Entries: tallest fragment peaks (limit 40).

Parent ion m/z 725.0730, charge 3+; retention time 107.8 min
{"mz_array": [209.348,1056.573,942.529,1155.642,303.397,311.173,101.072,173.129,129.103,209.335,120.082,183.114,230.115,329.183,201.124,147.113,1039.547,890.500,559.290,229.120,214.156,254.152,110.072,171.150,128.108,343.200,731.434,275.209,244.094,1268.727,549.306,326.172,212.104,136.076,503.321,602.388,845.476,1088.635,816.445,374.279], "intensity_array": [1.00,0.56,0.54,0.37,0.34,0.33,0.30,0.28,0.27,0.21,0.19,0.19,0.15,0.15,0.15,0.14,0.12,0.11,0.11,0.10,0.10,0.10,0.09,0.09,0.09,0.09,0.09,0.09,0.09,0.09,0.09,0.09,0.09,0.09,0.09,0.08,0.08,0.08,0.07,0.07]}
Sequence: VTQLTGFGTIVNPNEVEVKK (prob. 0.99)
Mods: none
Elemental formula: C97H161N25O31
Intensity explained: 64%
Bonds covered: 13 of 19
Taxon: Drosophila melanogaster
Neutral mass: 2172.197 Da
Order taken from the database: V1-T2, L4-T9
Peaks accounted for:
147.113: y1
275.209: y2
374.279: y3
503.321: y4
602.388: y5
731.434: y6
845.476: y7
942.529: y8
1056.573: y9
1155.642: y10
1268.727: y11
201.124: b2
329.183: b3
129.103: y1-18
1039.547: y9-17
183.114: b2-18
311.173: b3-18
173.129: a2
212.104: internal-NP
229.120: internal-EV
230.115: internal-TQ
244.094: internal-NE
343.200: internal-TQL
101.072: imm Q
120.082: imm F

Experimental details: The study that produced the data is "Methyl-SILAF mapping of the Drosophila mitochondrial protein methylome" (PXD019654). The sample was sourced from Drosophila melanogaster. Cleavage enzyme: trypsin. Fragmentation | HCD.